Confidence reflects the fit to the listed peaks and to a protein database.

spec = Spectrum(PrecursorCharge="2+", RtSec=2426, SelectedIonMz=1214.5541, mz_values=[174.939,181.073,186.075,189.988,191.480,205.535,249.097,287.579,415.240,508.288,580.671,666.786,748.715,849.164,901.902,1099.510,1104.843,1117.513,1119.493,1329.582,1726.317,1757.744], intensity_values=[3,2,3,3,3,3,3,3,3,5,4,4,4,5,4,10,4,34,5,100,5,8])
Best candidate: KLEHYAQNDPDAYGYSGALC(cam)R 0.60
Measured neutral mass: 2427.094 Da
What each peak is:
* 1117.513 = y10
* 1329.582 = y12
* 1757.744 = y16
* 508.288 = b4
* 1099.510 = b9

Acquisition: Protease for the digest: trypsin.